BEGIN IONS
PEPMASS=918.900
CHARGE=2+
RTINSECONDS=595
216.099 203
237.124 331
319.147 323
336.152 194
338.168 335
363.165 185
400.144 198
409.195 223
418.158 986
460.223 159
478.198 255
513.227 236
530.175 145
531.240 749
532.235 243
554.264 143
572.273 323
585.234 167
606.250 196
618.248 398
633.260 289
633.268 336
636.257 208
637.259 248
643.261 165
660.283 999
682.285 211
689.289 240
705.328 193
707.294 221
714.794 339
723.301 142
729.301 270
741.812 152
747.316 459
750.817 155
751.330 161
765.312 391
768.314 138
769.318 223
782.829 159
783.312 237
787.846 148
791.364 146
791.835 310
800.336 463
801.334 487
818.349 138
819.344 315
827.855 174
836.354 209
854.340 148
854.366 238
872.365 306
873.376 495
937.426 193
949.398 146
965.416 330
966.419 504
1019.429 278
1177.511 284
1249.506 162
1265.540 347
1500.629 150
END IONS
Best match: NTSDIESAFGDGAYATAF (prob. 0.99)
Mods: none | Monoisotopic mass: 1835.7850 Da | Explained intensity: 49% | Cleavages seen: 10 of 17 | Protein: Extracellular solute-binding protein family 1 (Cthe_1020, A3DE73) | Precursor neutral mass: 1835.785 Da | Residues the ladder does not order: N1-T2, S3-D4, G10-A13, Y14-A15, A17-F18
Ions assigned:
237.124: y2
338.168: y3
572.273: y5
872.365: y9
1019.429: y10
1177.511: y12
216.099: b2
418.158: b4
531.240: b5
660.283: b6
747.316: b7
818.349: b8
965.416: b9
1265.540: b13
554.264: y5-H2O
854.366: y9-H2O
400.144: b4-H2O
513.227: b5-H2O
643.261: b6-NH3
729.301: b7-H2O
800.336: b8-H2O
801.334: b8-NH3
937.426: a9
336.152: int YAT
363.165: int SAFG

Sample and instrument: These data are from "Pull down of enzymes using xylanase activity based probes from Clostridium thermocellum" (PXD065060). In terms of species, the sample is from Acetivibrio thermocellus DSM 2360. Conditions of this sample: strain: DSM 2360; material: secretome; medium: MTC medium with cellobiose. Digested with trypsin. Instrument: timsTOF HT.